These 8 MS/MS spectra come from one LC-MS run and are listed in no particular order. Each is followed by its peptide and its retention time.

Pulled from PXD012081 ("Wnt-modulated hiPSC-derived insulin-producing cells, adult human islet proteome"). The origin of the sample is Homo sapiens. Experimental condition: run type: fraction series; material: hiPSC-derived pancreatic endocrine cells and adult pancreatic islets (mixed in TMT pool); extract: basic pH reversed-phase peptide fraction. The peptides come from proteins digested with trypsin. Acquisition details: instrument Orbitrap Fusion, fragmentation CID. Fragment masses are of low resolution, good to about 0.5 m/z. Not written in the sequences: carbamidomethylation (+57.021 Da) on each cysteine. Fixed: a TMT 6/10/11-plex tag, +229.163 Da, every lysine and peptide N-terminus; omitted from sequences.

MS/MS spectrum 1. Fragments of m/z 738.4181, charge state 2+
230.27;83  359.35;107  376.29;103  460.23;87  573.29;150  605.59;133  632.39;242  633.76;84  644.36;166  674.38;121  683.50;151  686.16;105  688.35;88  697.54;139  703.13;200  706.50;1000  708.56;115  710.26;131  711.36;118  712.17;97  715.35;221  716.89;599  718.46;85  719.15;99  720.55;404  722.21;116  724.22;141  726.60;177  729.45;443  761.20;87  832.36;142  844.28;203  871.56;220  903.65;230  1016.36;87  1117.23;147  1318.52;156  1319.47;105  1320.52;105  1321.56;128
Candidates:
* ETLAAETGLSVR | 99%
Annotated peaks: 359.35 b1; 460.23 b2; 573.29 b3; 632.39 y6; 644.36 b4; 697.54 b5-18; 715.35 b5; 729.45 precursor-18^2; 761.20 y7; 832.36 y8; 844.28 b6; 903.65 y9; 1016.36 y10
Retention time: 72.0 min

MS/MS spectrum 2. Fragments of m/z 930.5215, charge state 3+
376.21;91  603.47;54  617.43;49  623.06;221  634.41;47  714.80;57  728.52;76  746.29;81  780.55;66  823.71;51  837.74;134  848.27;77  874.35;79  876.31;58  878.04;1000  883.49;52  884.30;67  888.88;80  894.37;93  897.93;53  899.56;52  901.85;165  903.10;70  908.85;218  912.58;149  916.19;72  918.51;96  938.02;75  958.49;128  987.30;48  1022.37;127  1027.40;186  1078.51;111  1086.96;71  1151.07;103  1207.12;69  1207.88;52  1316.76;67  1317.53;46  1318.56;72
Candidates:
* EEGVKQDTTLNELQEQLK | 99%
Annotated peaks: 376.21 y1; 617.43 y3; 623.06 b7^2; 746.29 y4; 780.55 b10^2; 837.74 b11^2; 874.35 y5; 901.85 b12^2; 958.49 b13^2; 987.30 y6; 1022.37 b14^2; 1078.51 b15-17^2 or b15-18^2; 1086.96 b15^2; 1151.07 b16^2
Retention time: 125.2 min

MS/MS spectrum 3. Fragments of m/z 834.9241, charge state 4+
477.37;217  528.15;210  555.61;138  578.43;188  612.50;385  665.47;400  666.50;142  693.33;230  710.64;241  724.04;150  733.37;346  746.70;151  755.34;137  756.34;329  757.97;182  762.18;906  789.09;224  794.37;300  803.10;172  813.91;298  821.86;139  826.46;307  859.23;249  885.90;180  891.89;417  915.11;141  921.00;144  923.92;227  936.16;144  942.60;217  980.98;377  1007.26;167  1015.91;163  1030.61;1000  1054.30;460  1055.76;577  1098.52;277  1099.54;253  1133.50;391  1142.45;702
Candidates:
* QFSTPFQLQCHLENVHSPYESTTK | 99%
Annotated peaks: 477.37 y2; 578.43 y3; 665.47 y4; 666.50 y4 M+1; 693.33 b4; 794.37 y5; 859.23 b12^2; 923.92 b13^2; 936.16 y14^2; 980.98 b14^2; 1015.91 y15^2; 1054.30 y7; 1098.52 b16^2; 1142.45 b17^2
Retention time: 142.2 min

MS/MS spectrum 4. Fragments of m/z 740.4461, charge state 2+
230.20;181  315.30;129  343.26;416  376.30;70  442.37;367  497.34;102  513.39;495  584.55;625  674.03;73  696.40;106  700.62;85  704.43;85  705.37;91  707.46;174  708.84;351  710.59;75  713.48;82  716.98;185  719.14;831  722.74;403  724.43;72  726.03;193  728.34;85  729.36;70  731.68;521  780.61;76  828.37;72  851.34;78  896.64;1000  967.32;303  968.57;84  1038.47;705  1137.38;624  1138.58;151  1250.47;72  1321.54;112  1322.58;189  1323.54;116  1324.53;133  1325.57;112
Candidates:
* LVAAPVATANPAR | 99%
Annotated peaks: 315.30 a1 or y6^2; 343.26 y3 or b1; 442.37 b2; 513.39 b3; 584.55 b4; 700.62 y7; 731.68 precursor-18^2; 780.61 b6; 851.34 b7; 896.64 y9; 967.32 y10; 1038.47 y11; 1137.38 y12
Retention time: 73.2 min

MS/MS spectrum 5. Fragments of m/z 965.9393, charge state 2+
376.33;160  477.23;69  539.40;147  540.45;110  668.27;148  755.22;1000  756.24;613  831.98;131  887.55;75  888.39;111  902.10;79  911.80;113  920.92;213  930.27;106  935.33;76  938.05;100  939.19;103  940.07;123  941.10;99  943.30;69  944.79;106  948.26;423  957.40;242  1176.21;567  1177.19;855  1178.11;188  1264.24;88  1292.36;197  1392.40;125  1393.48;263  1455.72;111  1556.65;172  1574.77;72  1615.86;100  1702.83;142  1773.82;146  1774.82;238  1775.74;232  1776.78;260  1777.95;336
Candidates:
* SCYDGQCYEYK | 99%
Annotated peaks: 376.33 y1; 477.23 b2; 539.40 y2; 668.27 y3; 755.22 b4; 756.24 b4 M+1; 940.07 b6; 1176.21 y7; 1392.40 b9
Retention time: 42.9 min

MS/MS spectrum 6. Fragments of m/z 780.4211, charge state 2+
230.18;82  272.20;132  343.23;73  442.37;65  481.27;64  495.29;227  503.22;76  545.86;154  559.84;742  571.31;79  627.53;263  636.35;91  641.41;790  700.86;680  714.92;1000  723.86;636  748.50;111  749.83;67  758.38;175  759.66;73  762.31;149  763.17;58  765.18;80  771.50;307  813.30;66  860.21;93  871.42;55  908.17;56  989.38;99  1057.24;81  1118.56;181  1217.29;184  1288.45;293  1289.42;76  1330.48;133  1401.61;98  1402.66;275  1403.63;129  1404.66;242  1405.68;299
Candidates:
* GSEKEEYFI | 99%
Annotated peaks: 442.37 y3; 495.29 b5^2; 503.22 b3; 559.84 b6^2; 571.31 y4; 641.41 b7^2; 714.92 b8^2; 771.50 precursor-18^2; 860.21 b4; 989.38 b5; 1057.24 y6; 1118.56 b6
Retention time: 84.1 min

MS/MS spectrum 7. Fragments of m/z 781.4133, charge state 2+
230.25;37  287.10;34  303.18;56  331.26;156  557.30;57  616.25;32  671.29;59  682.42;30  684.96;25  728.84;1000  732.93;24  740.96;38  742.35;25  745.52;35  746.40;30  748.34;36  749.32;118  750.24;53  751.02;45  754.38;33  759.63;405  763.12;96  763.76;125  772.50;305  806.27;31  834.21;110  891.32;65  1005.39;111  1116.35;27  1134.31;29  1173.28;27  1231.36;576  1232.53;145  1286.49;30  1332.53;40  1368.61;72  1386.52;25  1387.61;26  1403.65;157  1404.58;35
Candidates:
* TPENYPNAGLTR | 99%
Annotated peaks: 303.18 a1; 331.26 b1; 557.30 b3; 616.25 y11^2; 671.29 b4; 772.50 precursor-18^2; 806.27 a5; 834.21 b5; 891.32 y8; 1005.39 y9; 1134.31 y10; 1231.36 y11; 1232.53 y11 M+1; 1286.49 b10; 1387.61 b11
Retention time: 41.8 min

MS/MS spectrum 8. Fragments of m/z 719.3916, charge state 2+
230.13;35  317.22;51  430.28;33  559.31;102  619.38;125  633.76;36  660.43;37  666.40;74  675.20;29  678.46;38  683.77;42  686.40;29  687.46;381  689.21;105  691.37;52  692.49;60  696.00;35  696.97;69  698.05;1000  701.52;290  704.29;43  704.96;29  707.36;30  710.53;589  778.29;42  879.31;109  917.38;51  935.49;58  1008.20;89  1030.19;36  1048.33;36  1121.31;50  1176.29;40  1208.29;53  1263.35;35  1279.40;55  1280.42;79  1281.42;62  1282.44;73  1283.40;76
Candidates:
* SIETSSTLQSR | 99%
Annotated peaks: 317.22 b1; 430.28 b2; 559.31 b3; 660.43 b4; 691.37 y6; 710.53 precursor-18^2; 778.29 y7; 879.31 y8; 917.38 b7-18; 935.49 b7
Retention time: 32.7 min